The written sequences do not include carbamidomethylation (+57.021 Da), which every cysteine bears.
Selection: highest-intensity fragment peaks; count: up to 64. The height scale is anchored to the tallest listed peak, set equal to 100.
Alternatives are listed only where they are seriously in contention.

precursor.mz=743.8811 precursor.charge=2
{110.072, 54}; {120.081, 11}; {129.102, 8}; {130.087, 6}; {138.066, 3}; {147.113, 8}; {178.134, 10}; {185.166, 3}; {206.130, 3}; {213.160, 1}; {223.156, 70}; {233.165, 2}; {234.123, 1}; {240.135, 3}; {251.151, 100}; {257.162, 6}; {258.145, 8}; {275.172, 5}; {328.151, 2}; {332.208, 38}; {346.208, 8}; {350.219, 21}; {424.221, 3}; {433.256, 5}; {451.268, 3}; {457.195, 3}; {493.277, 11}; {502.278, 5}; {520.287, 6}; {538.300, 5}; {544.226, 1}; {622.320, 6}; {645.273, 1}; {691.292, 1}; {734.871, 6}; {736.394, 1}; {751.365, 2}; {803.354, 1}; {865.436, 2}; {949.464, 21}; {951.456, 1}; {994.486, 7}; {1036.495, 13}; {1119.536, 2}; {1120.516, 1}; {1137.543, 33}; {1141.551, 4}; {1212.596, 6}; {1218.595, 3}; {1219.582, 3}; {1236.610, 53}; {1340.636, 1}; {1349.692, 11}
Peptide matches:
1. HLVTSPTEEFAQK, near certain
PTMs: none; Molecular formula: C66H103N17O22; Monoisotopic mass: 1485.7464 Da; Precursor error: +0.9 ppm; Explained intensity: 95%; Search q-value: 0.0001; Organism: Helicobacter pylori; Observed mass: 1485.748 Da; Order taken from the database: P6-T7
Peak assignments:
{110.072, 54} imm(H); {120.081, 11} imm(F); {129.102, 8} y1-H2O; {130.087, 6} y1-NH3; {138.066, 3} ?; {147.113, 8} y1; {178.134, 10} ?; {185.166, 3} internal-LV-CO; {206.130, 3} ?; {213.160, 1} internal-LV; {223.156, 70} a2; {233.165, 2} ?; {234.123, 1} ?; {240.135, 3} ?; {251.151, 100} b2; {257.162, 6} y2-H2O; {258.145, 8} y2-NH3; {275.172, 5} y2; {328.151, 2} internal-PTE; {332.208, 38} b3-H2O; {346.208, 8} y3; {350.219, 21} b3; {424.221, 3} b8-H2O^2; {433.256, 5} b4-H2O; {451.268, 3} b4; {457.195, 3} internal-PTEE; {493.277, 11} y4; {502.278, 5} ?; {520.287, 6} b5-H2O; {538.300, 5} b5; {544.226, 1} ?; {622.320, 6} y5; {645.273, 1} ?; {691.292, 1} ?; {734.871, 6} prec-H2O^2; {736.394, 1} b7; {751.365, 2} y6; {803.354, 1} ?; {865.436, 2} b8; {949.464, 21} y8; {951.456, 1} ?; {994.486, 7} b9; {1036.495, 13} y9; {1119.536, 2} y10-H2O; {1120.516, 1} y10-NH3; {1137.543, 33} y10; {1141.551, 4} b10; {1212.596, 6} b11; {1218.595, 3} y11-H2O; {1219.582, 3} y11-NH3; {1236.610, 53} y11; {1340.636, 1} b12; {1349.692, 11} y12

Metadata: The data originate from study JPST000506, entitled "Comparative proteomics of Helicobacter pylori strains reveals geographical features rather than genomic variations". Proteins were cut into peptides with trypsin.